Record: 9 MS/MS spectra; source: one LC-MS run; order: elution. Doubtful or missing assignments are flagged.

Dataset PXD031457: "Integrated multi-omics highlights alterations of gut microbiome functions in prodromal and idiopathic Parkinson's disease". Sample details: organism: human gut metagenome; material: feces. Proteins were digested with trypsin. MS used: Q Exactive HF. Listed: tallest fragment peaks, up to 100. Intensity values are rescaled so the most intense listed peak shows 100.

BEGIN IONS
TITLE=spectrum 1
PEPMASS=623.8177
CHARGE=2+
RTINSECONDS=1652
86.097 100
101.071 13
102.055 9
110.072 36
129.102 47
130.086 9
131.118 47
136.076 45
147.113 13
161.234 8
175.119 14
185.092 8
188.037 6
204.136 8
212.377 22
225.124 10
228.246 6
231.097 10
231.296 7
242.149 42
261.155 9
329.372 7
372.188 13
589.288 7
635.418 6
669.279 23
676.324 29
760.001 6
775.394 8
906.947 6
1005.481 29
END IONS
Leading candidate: LQTEVSAEQNK [0.95]
Cleavages seen: 6 of 10
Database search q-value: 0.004
Matched peaks: {"imm L/I": 86.097, "y1-H2O": 129.102, "b2": 242.149, "y6": 676.324, "y9": 1005.481, "y1": 147.113, "imm Q": 101.071, "y3-NH3": 372.188, "int. TE": 231.097, "b2-NH3": 225.124, "y1-NH3": 130.086, "y2": 261.155, "imm E": 102.055, "y7": 775.394, "y5": 589.288}

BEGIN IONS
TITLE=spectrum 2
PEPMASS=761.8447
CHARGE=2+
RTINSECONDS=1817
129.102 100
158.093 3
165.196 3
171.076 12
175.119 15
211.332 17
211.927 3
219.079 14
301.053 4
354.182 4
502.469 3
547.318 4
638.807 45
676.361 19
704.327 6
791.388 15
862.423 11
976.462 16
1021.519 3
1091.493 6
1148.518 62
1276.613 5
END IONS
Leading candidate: DMKGDNADETTGIR [0.99]
Cleavages seen: 10 of 13
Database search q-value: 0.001
Matched peaks: {"y11": 1148.518, "y12++": 638.807, "y6": 676.361, "y9": 976.462, "y7": 791.388, "y1": 175.119, "a2": 219.079, "y8": 862.423, "y13++": 704.327, "y10": 1091.493, "y12": 1276.613, "y5": 547.318, "y1-NH3": 158.093}

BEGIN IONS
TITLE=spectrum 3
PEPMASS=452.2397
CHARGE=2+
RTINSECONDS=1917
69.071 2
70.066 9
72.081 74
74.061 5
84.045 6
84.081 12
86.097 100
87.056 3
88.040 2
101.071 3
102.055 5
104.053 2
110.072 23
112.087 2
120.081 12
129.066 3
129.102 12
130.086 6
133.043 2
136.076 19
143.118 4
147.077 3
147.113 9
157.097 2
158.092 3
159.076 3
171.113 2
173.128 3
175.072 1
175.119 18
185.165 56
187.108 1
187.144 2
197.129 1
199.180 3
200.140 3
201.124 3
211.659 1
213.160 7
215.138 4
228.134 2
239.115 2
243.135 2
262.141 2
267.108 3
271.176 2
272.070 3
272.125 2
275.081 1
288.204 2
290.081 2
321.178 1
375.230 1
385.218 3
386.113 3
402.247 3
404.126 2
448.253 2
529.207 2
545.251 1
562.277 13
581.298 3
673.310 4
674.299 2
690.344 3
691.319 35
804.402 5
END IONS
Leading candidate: VIEC(+57.02)NLR [0.95]
Cleavages seen: 6 of 6
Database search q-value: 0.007
Matched peaks: {"imm L/I": 86.097, "imm V": 72.081, "a2": 185.165, "y5": 691.319, "y1": 175.119, "y4": 562.277, "b2": 213.160, "imm E-H2O": 84.045, "y6": 804.402, "imm E": 102.055, "int. IE-CO": 215.138, "y5-H2O": 673.310, "y1-NH3": 158.092, "int. NL-CO": 200.140, "y3": 402.247, "int. EC(+57.02)-H2O": 272.070, "y3-NH3": 385.218, "imm N": 87.056, "int. EC(+57.02)N-H2O": 386.113, "y2": 288.204, "int. IE": 243.135, "y5-NH3": 674.299, "int. EC(+57.02)N": 404.126, "int. EC(+57.02)": 290.081, "imm C(cam)": 133.043, "imm R-NH3": 112.087, "y2-NH3": 271.176, "int. NL": 228.134, "int. C(+57.02)N": 275.081, "y4-NH3": 545.251}

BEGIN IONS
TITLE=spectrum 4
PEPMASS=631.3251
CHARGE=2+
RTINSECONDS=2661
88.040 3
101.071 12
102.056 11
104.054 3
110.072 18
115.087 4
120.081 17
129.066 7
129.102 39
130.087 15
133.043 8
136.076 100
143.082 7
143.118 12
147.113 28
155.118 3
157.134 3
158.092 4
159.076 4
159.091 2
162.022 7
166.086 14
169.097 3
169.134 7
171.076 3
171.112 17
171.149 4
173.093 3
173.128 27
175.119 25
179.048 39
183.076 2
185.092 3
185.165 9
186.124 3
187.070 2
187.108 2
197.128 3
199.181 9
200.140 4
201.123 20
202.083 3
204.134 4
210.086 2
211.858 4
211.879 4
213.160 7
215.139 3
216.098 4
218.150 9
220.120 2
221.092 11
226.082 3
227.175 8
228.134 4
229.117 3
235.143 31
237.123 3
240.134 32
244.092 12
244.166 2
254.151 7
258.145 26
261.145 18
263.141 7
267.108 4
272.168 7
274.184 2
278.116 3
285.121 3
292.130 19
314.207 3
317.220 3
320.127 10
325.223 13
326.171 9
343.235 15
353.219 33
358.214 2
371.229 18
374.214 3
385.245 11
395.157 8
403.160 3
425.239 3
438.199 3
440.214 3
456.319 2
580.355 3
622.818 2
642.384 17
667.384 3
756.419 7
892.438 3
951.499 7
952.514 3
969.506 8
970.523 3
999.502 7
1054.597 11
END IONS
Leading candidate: VYNENPVEVAK [0.75]; other [0.25]
Matched peaks: {"imm Y": 136.076, "y1-H2O": 129.102, "a2": 235.143, "y1": 147.113, "y2-NH3": 201.123, "y6": 642.384, "y1-NH3": 130.087, "imm E": 102.056, "y2": 218.150, "int. PVE": 326.171, "b2": 263.141, "y9": 999.502, "y7": 756.419, "y2-H2O": 200.140, "y3": 317.220, "int. ENPV": 440.214, "int. PVEV": 425.239, "precursor-NH3++": 622.818}

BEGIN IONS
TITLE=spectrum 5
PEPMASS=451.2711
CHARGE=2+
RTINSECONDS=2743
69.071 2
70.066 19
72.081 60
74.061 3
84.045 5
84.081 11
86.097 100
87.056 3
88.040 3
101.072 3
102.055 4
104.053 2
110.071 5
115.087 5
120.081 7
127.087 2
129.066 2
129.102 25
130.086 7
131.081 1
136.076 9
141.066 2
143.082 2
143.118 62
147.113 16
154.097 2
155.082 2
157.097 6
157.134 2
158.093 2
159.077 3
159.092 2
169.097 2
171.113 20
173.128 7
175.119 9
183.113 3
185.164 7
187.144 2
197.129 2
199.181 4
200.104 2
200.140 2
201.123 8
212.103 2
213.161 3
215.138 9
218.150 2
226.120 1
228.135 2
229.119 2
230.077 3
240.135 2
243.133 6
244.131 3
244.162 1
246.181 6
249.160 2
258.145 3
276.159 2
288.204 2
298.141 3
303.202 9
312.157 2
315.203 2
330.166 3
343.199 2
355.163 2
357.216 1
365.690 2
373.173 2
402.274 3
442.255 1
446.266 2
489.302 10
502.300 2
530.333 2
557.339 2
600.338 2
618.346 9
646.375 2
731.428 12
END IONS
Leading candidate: AVLESVGVK [0.98]
Cleavages seen: 7 of 8
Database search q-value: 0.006
Matched peaks: {"imm L/I": 86.097, "a2": 143.118, "imm V": 72.081, "y1-H2O": 129.102, "b2": 171.113, "y1": 147.113, "y7": 731.428, "imm K-NH3": 84.081, "y5": 489.302, "y3": 303.202, "int. LE-CO": 215.138, "y6": 618.346, "y1-NH3": 130.086, "int. VL-CO": 185.164, "int. LE": 243.133, "y2": 246.181, "int. VG": 157.097, "imm E-H2O": 84.045, "imm E": 102.055, "int. SVG": 244.131, "int. LES": 330.166, "int. VL": 213.161, "y4": 402.274, "y6-H2O": 600.338, "int. LES-H2O": 312.157, "int. ESVG": 373.173, "int. SVGV": 343.199, "int. SVG-H2O": 226.120, "y7-H2O++": 357.216}

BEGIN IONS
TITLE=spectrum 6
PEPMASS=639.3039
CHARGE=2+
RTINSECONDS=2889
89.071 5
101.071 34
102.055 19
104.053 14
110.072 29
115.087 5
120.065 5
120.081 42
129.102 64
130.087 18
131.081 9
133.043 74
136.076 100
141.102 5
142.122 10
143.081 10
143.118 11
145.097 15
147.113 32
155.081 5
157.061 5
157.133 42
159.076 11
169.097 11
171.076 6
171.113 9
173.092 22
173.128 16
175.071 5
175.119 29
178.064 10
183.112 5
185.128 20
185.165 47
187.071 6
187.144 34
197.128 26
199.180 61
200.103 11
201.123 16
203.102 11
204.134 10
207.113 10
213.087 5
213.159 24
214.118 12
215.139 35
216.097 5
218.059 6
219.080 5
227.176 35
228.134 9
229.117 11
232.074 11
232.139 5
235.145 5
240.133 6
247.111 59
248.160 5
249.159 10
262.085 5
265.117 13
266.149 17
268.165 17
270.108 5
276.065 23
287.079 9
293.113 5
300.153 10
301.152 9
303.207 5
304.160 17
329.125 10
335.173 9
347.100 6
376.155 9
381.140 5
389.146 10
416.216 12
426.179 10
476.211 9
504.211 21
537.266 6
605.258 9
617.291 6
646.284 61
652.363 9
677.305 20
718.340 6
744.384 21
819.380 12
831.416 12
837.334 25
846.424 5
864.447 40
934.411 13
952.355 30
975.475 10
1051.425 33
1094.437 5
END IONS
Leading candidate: IIVDC(+57.02)GMEQGR [0.85]; other [0.15]
Cleavages seen: 6 of 10
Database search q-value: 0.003
Matched peaks: {"imm C(cam)": 133.043, "a2": 199.180, "b2": 227.176, "imm Q": 101.071, "y9": 1051.425, "y8": 952.355, "y1": 175.119, "y7": 837.334, "y6": 677.305, "imm E": 102.055, "imm M": 104.053, "y2": 232.139}

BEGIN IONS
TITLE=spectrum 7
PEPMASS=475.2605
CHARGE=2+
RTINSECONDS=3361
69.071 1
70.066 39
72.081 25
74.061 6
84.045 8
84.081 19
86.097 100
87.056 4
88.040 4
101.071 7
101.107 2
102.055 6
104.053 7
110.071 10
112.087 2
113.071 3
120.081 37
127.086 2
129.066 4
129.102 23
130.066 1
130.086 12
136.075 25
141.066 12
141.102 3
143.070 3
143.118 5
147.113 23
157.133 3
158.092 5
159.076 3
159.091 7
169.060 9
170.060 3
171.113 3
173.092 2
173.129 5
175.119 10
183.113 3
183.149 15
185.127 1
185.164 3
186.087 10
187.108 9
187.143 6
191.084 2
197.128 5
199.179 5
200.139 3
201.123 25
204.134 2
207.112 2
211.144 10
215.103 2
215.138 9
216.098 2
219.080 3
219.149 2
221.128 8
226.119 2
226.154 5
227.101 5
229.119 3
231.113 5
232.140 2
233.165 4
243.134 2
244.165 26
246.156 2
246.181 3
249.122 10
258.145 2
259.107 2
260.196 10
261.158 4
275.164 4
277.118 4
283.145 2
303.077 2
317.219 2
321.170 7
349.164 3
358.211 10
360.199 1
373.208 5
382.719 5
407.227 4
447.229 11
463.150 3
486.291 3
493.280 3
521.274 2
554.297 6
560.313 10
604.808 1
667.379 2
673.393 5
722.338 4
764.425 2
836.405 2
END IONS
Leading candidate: ANPIFYPK [0.90]
Cleavages seen: 6 of 7
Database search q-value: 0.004
Matched peaks: {"imm L/I": 86.097, "imm P": 70.066, "imm F": 120.081, "y2": 244.165, "imm Y": 136.075, "y1-H2O": 129.102, "y1": 147.113, "imm K-NH3": 84.081, "int. PI-CO": 183.149, "y1-NH3": 130.086, "int. PI": 211.144, "int. PIF": 358.211, "b2": 186.087, "b2-NH3": 169.060, "y4": 554.297, "a2": 158.092, "y6++": 382.719, "y2-H2O": 226.154, "y3": 407.227, "imm N": 87.056, "int. IF": 261.158, "int. IF-CO": 233.165, "y6": 764.425, "int. PIFY": 521.274, "imm K": 101.107, "y5": 667.379}

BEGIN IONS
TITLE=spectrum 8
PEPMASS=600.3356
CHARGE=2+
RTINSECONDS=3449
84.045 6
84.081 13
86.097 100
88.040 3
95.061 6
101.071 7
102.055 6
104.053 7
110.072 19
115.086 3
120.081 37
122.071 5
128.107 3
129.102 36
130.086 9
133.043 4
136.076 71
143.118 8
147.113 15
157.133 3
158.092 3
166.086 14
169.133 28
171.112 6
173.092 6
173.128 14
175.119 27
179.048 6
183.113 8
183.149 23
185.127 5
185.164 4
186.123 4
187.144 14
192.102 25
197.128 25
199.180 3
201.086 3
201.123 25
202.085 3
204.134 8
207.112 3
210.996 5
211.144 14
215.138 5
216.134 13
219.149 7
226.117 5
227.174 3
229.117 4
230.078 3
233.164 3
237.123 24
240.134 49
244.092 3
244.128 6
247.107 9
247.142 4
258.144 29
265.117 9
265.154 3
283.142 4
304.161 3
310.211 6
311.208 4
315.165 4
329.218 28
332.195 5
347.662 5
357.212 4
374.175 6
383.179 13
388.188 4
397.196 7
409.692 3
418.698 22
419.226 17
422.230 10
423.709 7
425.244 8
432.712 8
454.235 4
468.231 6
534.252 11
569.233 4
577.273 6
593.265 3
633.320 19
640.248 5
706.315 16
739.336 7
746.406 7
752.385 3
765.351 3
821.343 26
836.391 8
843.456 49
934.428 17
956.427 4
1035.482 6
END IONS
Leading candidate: unidentified
Part of the spectrum fits: YTIDEC(+57.02)LER [z=2] - y1 175.119, b2 265.117, y2 304.161, y4 577.273, y5 706.315, y6 821.343, y7 934.428, y8 1035.482

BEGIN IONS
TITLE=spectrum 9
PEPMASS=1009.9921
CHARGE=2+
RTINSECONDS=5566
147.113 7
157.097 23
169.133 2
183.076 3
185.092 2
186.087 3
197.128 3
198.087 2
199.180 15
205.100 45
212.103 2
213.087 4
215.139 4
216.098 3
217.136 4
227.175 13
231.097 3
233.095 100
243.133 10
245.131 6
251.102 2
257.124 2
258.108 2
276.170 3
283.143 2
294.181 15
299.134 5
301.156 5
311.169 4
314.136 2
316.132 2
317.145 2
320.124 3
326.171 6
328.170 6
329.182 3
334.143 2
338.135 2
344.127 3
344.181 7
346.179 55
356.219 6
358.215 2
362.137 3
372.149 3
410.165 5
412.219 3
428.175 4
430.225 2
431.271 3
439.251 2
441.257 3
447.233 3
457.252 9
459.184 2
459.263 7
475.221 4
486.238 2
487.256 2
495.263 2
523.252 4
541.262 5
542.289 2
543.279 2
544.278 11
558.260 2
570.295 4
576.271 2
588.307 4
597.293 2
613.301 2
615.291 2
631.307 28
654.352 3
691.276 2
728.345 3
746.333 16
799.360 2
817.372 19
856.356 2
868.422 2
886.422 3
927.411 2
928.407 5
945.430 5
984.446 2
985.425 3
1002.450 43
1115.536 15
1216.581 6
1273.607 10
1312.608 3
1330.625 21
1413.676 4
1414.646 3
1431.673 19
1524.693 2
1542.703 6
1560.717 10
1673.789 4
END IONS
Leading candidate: unknown